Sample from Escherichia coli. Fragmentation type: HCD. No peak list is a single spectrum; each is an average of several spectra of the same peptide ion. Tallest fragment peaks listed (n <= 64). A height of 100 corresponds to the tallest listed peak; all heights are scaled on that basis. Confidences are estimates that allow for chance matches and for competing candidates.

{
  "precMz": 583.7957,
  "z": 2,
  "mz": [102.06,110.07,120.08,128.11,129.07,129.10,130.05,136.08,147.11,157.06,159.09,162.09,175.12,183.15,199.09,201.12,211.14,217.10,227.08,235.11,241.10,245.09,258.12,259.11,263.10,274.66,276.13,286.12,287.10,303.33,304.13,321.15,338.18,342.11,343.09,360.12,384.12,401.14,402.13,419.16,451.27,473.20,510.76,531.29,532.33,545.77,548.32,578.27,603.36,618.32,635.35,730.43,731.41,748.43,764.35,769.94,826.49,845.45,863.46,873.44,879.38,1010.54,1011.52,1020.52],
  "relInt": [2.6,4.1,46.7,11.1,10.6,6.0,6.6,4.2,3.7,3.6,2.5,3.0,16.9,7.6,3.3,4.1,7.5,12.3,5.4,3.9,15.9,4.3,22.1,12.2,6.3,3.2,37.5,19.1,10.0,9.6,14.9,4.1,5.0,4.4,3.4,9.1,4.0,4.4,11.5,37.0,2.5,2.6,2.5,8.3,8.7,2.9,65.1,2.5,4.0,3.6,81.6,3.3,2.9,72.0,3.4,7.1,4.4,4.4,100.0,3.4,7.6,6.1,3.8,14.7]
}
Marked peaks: 175.12 y(1), 338.18 y(2), 451.27 y(3), 548.32 y(4), 274.66 y(4)++, 635.35 y(5), 748.43 y(6), 863.46 y(7), 157.06 b(1), 304.13 b(2), 419.16 b(3), 321.15 y(2)-NH3, 531.29 y(4)-NH3, 618.32 y(5)-NH3, 730.43 y(6)-H2O, 731.41 y(6)-NH3, 845.45 y(7)-H2O, 286.12 b(2)-H2O, 287.10 b(2)-NH3, 401.14 b(3)-H2O, 402.13 b(3)-NH3, 129.07 a(1), 276.13 a(2), 183.15 int PL-CO, 201.12 int LS, 211.14 int PL, 235.11 int FD-CO, 263.10 int FD, 120.08 imm. F, 136.08 imm. Y
Possible identities:
* (+42.01)-NFDLSPLYR (99%)
PTMs: acetylation on the N-terminus | Molecular formula: C54H79N13O16 | Calculated monoisotopic mass: 1165.5768 Da | Bonds covered: 8 of 8 | Protein: Small heat shock protein IbpA (ibpA, P0C054) | Taxon: Escherichia coli